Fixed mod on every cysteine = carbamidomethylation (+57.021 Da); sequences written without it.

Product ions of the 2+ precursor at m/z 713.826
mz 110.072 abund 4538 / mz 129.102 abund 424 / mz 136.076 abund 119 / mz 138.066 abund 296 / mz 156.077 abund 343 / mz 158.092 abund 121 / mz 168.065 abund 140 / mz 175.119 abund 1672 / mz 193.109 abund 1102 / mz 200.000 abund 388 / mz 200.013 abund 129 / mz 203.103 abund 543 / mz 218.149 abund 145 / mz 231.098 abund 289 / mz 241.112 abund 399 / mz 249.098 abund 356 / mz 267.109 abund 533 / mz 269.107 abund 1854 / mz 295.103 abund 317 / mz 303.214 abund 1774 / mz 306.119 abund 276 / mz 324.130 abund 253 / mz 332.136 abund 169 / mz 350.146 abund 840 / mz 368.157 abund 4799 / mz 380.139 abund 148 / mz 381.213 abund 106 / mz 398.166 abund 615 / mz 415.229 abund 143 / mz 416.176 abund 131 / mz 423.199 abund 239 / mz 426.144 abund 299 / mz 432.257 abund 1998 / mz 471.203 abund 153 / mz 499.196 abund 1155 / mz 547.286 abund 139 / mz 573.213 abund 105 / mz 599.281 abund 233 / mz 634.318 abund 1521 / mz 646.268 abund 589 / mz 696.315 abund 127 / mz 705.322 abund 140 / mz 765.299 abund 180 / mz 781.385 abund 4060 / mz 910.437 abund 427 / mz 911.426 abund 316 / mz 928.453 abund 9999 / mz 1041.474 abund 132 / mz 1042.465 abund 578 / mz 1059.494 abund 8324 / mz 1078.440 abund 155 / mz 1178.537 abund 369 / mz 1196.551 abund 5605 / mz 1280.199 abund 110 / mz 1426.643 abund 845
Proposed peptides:
- TEHMFFSDEKR: 0.99
Mods: none
Chemical formula: C62H91N17O20S
Monoisotopic mass: 1425.6347 Da
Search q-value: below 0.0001
Fragment assignments: immonium H 110.07; y1-NH3 158.09; y1 175.12; a2 203.10; b2 231.10; internal HM-CO 241.11; internal EH-H2O 249.10; internal EH 267.11; internal HM 269.11; y2 303.21; b3-H2O 350.15; b3 368.16; y3-NH3 415.23; internal HMF 416.18; y3 432.26; a4 471.20; b4 499.20; y4 547.29; y5 634.32; b5 646.27; y6 781.39; y7-H2O 910.44; y7-NH3 911.43; y7 928.45; y8-H2O 1041.47; y8-NH3 1042.47; y8 1059.49; y9-H2O 1178.54; y9 1196.55; parent 1426.64

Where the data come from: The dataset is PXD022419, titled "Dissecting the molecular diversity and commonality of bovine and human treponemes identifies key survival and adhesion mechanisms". Conditions of this sample: organism: Treponema phagedenis; material: cell pellet. The peptides come from proteins digested with trypsin. Recorded on Q Exactive.